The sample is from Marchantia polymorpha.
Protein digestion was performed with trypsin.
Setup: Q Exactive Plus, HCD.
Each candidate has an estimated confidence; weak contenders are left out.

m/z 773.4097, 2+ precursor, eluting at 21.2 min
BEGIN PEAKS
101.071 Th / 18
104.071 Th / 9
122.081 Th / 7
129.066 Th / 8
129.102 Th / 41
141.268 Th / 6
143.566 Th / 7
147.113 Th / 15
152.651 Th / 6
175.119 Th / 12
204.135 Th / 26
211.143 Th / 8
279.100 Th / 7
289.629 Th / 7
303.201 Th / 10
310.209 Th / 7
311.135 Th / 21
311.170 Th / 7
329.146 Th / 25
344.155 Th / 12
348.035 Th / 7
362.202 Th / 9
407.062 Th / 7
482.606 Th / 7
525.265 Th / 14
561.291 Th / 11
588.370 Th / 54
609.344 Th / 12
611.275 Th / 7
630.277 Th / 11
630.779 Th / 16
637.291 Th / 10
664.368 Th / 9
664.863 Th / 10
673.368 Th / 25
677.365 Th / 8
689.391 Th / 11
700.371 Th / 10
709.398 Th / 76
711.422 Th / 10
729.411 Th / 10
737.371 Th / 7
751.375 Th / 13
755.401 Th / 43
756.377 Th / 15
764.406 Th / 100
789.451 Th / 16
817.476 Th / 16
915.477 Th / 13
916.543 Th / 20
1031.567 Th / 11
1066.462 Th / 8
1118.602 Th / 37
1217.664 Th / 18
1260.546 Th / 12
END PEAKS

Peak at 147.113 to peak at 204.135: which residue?
Observed 57.022, residue mass 57.021, matched to glycine (G).

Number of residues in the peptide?
It has 14 residues.

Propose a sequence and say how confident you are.
1. EAQVSDVKKEEVGK (prob. 99%)

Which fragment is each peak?
immonium Q (101.071), y1-H2O (129.102), y1 (147.113), y2 (204.135), y3 (303.201), b3-H2O (311.135), b3 (329.146), y5 (561.291), y11^2+ (609.344), b6 (630.277), y12-H2O^2+ (664.368), y12-NH3^2+ (664.863), y12^2+ (673.368), y6 (689.391), y13-NH3^2+ (700.371), p-H2O^2+ (764.406), y7 (817.476), y8 (916.543), y9 (1031.567), y10 (1118.602), y11 (1217.664)

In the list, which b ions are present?
b3 and b6.

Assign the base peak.
The ion at m/z 764.406 is p-H2O^2+, corresponding to the whole peptide after loss of water.

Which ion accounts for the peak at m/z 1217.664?
The peak at m/z 1217.664 belongs to y11, i.e. the last 11 residues (VSDVKKEEVGK), charge 1+.

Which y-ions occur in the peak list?
y1, y2, y3, y5, y6, y7, y8, y9, y10, y11 and y12.